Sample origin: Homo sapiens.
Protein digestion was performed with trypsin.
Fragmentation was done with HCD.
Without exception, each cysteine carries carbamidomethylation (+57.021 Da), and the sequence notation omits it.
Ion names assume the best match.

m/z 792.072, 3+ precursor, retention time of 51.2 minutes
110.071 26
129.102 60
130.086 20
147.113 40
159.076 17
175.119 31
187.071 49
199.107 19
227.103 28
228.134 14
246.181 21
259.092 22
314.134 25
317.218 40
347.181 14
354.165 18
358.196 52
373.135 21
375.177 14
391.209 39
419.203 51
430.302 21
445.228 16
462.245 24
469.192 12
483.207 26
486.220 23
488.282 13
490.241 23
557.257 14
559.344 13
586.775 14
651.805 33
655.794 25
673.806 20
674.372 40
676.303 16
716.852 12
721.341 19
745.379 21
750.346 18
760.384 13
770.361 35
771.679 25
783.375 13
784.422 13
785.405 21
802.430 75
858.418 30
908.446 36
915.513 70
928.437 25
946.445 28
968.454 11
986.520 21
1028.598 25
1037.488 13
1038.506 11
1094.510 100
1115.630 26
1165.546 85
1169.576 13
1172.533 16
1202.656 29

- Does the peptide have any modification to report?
  No, nothing to report.

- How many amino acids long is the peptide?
  Residue count: 22.

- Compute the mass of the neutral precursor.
  Take the m/z, subtract 1.00728, multiply what remains by 3, and you get 2373.194 Da.

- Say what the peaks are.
  y1 147.113, y2 246.181, y3 317.218, y4 430.302, y5 559.344, y6 674.372, y7 802.430, y8 915.513, y9 1028.598, y10 1115.630, y11 1202.656, b2 187.071, b4 373.135, b9 946.445, b11 1172.533, b11²⁺ 586.775, b13²⁺ 673.806, y1-H2O 129.102, y1-NH3 130.086, y7-H2O 784.422, y7-NH3 785.405, b9-H2O 928.437, b14-H2O²⁺ 721.341, a2 159.076, SPE internal 314.134, IQDE internal 486.220

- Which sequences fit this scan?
  ADEGKKETSPESSLIQDEIAVK [almost certain, 99%]

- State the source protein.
  Microtubule-associated protein 2 (MAP2, P11137), residues 1147 to 1168.

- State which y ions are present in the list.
  y1, y2, y3, y4, y5, y6, y7, y8, y9, y10 and y11.

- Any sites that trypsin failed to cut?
  The chain stayed uncut after K5 and K6, which makes 2.